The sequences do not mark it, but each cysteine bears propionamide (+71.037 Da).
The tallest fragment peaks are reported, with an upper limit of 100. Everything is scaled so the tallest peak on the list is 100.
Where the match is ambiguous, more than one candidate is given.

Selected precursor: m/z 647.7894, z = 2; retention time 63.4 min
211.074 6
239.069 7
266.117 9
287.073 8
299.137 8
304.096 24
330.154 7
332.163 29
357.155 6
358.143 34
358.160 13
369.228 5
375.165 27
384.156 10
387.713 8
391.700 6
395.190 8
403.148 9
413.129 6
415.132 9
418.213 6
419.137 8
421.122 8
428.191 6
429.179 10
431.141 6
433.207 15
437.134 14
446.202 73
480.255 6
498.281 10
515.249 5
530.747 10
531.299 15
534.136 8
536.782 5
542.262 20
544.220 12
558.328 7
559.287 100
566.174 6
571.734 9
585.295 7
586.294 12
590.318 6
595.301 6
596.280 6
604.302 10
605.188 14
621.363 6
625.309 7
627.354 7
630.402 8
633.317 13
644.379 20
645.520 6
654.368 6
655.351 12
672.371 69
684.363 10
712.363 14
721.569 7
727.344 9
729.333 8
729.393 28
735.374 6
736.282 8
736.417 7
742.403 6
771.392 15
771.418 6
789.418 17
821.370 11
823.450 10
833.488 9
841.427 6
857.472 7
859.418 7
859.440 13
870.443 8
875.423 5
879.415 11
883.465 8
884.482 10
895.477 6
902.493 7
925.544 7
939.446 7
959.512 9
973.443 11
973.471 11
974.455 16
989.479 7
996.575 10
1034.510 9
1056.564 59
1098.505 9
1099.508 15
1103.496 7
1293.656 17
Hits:
- NPYALLGEDEC	near certain, 99%
Elemental formula: C55H83N13O21S | Precursor mass error: +7.4 ppm | Matched intensity: 43% | Backbone bonds with an ion: 7 of 10 | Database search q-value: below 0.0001 | Protein's organism: Homo sapiens | Residues the ladder does not order: N1-Y3, E10-C11
Assigned peaks: 559.287 -> b5 | 446.202 -> b4 | 672.371 -> b6 | 358.143 -> b3-NH3 | 332.163 -> internal-PYA | 729.393 -> b7 | 375.165 -> b3 | 304.096 -> y2-H2O | 542.262 -> b5-NH3 | 644.379 -> a6 | 712.363 -> b7-NH3 | 605.188 -> y5-H2O | 437.134 -> y3 | 655.351 -> b6-NH3 | 973.471 -> b9 | 429.179 -> b4-NH3 | 736.282 -> y6 | 558.328 -> internal-PYALL | 431.141 -> internal-GEDE | 566.174 -> y4 | 428.191 -> b4-H2O | 357.155 -> b3-H2O

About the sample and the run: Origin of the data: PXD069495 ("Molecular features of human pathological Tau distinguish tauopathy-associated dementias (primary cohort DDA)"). The sample under study is from Homo sapiens. Conditions of this sample: material: cerebral cortex; clinical group: Alzheimer disease; extract: sarkosyl-insoluble fraction. Digested with trypsin. Spectrometer: timsTOF Pro.